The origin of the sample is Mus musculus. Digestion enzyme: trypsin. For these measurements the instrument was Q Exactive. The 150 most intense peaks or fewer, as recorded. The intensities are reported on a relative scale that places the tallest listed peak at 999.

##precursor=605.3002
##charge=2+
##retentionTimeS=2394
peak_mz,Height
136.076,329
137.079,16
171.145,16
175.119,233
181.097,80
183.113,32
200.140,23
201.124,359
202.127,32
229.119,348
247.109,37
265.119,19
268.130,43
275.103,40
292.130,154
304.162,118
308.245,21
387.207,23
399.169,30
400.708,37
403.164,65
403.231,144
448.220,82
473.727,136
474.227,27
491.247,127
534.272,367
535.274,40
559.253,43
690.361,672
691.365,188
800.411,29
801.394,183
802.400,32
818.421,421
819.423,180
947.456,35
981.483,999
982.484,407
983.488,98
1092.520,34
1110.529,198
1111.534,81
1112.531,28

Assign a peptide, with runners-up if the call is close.
VEYQK[+27.9949]MVER
Confidence in the match: strong
Alternative assignments: nothing close

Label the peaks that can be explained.
  136.076 immonium Y
  137.079 immonium Y 13C
  175.119 y1
  201.124 a2
  202.127 a2 13C
  229.119 b2
  292.130 int YQ
  304.162 y2
  387.207 int K[+27.9949]MV
  400.708 y6-H2O++
  403.231 y3
  448.220 int YQK[+27.9949]
  491.247 y7++
  534.272 y4
  535.274 y4 13C
  690.361 y5
  691.365 y5 13C
  800.411 y6-H2O
  801.394 y6-NH3
  802.400 y6-NH3 13C
  818.421 y6
  819.423 y6 13C
  981.483 y7
  982.484 y7 13C
  983.488 y7 13C2
  1092.520 y8-H2O
  1110.529 y8
  1111.534 y8 13C
  1112.531 y8 13C2

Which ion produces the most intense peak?
m/z: 981.483 | Ion: y7 | Description: the last 7 residues (YQKMVER), charge 1+

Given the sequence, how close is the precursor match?
We calculate m/z 605.3003, so the error is -0.1 ppm.

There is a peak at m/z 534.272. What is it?
That's y4 at m/z 534.272, in other words the last 4 residues (MVER), charge 1+.